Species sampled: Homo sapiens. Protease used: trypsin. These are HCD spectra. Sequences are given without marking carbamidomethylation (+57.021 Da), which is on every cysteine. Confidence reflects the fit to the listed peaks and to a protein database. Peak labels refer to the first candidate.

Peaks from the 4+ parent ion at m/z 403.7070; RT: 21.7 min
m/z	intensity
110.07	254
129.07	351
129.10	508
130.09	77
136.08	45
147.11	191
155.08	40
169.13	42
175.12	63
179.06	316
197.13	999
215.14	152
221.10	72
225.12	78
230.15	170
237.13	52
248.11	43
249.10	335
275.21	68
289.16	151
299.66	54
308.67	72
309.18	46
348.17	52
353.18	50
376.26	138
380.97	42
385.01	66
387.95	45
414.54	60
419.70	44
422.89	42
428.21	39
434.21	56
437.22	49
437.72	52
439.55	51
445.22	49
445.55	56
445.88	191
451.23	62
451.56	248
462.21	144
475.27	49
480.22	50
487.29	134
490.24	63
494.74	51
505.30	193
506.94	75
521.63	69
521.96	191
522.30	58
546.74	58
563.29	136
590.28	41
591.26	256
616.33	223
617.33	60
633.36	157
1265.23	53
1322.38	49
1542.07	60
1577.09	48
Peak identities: 147.11 -> y1, 275.21 -> y2, 376.26 -> y3, 505.30 -> y4, 633.36 -> y5, 414.54 -> y10 3+, 129.10 -> y1-H2O, 130.09 -> y1-NH3, 487.29 -> y4-H2O, 616.33 -> y5-NH3, 308.67 -> y5-NH3 2+, 437.22 -> y7-H2O 2+, 494.74 -> y8-NH3 2+, 225.12 -> b2-H2O, 353.18 -> b3-H2O, 490.24 -> b4-H2O, 215.14 -> a2, 480.22 -> HVNE internal, 110.07 -> Imm-H, 437.72 -> y7-H2O 2+ 13C
Best candidate: EIQHVNEEQETKK
Confidence in the match: almost certain
Other candidates: none found
Modifications: none
Precursor error: +5.5 ppm
Share of listed intensity explained: 34%
Bond coverage: 6 of 12
Taxon: Homo sapiens
Neutral mass: 1610.799 Da
Residues whose order the peaks leave open: E1-Q3, H4-E8